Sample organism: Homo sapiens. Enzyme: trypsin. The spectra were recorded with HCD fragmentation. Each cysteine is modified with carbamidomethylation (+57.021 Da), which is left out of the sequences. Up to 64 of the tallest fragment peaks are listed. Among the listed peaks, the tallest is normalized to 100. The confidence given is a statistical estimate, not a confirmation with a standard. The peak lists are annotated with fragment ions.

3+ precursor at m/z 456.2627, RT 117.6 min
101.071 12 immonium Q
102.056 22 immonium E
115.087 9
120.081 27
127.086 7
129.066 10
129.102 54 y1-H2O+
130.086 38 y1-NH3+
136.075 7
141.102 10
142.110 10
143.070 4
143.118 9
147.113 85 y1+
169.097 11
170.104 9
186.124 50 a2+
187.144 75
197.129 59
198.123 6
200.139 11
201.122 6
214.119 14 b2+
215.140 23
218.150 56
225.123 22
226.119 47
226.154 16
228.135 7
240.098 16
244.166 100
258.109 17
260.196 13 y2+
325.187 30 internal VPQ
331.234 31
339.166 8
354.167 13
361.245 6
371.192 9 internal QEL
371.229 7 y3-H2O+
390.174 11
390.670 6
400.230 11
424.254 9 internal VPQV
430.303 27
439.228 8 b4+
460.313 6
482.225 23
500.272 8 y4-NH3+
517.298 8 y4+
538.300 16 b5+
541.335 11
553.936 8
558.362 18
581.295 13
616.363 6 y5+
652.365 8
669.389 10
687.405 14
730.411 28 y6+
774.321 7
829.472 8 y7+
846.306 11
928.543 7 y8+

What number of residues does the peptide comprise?
The peptide is 12 residues long.

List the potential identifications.
NVPQVVNVQELK (confidence 0.99)

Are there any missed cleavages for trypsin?
No missed sites.

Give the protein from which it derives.
Nuclear pore complex protein Nup214 (NUP214, P35658), residues 1118 to 1129.

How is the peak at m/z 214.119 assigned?
The peak at m/z 214.119 is the ion b2+, which here means the first 2 residues (NV), charge 1+.

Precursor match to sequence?
Since the calculated m/z is 456.2611, the error works out to +3.4 ppm.